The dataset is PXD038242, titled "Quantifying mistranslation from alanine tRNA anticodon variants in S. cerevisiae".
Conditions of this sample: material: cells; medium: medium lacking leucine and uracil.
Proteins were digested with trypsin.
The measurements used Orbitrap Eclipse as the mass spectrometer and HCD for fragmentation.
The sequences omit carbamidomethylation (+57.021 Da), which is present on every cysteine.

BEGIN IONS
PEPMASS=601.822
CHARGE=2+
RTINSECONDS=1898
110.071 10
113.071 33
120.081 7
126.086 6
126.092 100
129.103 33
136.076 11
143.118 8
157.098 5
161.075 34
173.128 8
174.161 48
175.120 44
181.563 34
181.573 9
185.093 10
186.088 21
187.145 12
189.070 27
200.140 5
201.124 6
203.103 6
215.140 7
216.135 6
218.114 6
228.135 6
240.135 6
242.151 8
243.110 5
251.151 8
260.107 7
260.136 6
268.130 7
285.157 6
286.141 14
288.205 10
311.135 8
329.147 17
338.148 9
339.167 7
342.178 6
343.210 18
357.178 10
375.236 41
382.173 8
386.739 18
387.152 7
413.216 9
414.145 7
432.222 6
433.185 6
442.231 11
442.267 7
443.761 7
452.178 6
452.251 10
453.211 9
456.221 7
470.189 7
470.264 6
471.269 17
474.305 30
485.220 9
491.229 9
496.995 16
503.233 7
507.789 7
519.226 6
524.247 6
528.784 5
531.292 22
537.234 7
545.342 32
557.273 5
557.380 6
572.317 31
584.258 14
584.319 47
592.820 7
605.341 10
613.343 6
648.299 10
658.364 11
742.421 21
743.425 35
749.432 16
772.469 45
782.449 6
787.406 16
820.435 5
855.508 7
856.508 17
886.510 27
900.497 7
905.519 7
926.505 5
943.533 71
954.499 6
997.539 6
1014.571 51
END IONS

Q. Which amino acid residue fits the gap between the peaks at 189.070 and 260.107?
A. The match is alanine (A): gap 71.037, residue mass 71.037.

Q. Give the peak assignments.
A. 175.120 (y1); 288.205 (y2); 375.236 (y3); 474.305 (y4); 545.342 (y5); 772.469 (y7); 386.739 (y7 2+); 886.510 (y8); 443.761 (y8 2+); 943.533 (y9); 1014.571 (y10); 507.789 (y10 2+); 189.070 (b2); 260.107 (b3); 926.505 (y9-NH3); 997.539 (y10-NH3); 414.145 (b5-NH3); 584.258 (b6-NH3); 161.075 (a2); 592.820 (prec-H2O 2+); 228.135 (int(GAV)); 243.110 (int(AGN)); 342.178 (int(GNK(+42.01))); 413.216 (int(AGNK(+42.01))); 126.092 (immonium K(ac)-NH3); 143.118 (immonium K(ac))

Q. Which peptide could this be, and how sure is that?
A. GMAGNK(+42.01)GAVSIR (confidence 99%)